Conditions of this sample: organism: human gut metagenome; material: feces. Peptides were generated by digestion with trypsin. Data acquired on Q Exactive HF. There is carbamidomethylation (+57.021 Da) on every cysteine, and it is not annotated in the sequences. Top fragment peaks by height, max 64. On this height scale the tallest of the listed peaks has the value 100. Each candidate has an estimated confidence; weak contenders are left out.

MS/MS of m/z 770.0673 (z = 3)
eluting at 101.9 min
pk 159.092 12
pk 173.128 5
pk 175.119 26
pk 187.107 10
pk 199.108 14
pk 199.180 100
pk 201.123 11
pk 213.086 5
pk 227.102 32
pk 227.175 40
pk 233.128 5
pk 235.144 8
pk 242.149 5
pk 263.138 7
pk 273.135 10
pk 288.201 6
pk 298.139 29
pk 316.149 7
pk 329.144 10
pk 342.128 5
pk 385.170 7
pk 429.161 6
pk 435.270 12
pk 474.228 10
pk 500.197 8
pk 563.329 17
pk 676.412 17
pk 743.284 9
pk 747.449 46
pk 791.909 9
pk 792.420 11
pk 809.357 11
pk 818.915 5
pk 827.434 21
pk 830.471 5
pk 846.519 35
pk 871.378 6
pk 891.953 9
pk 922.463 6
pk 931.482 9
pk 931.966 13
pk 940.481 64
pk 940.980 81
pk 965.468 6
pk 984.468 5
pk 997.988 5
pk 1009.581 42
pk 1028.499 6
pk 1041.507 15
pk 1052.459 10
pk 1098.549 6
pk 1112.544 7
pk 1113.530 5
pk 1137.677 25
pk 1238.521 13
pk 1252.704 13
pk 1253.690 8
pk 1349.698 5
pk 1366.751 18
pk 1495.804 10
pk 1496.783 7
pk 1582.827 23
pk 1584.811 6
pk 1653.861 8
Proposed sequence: ILSDPEASENDKYVALQFLR 99%
Modifications: none; Monoisotopic mass: 2307.1747 Da; Precursor error: +2.3 ppm; Cleavages seen: 18 of 19; Order not fixed by the main ion series: none
Fragment annotation:
a2	199.18
y16++ iso1	940.98
y16++	940.48
y6	747.45
y8	1009.58
b2	227.18
y7	846.52
int. PE	227.10
int. PEA	298.14
y1	175.12
y9	1137.68
y13	1582.83
y14++	827.43
y11	1366.75
y5	676.41
y4	563.33
y18++	1041.51
int. PE-CO	199.11
y16-NH3++	931.97
y10	1252.70
y3	435.27
int. LS	201.12
y12	1495.80
y15++	891.95
y13++	791.91
y16-H2O++	931.48
y14	1653.86
int. YV-CO	235.14
int. YV	263.14
int. PEAS	385.17
int. LSD	316.15
y2	288.20
int. SDPE	429.16
int. DPE	342.13
y17++	997.99
int. DP	213.09
y14-NH3++	818.92
int. LS-CO	173.13
int. LQ	242.15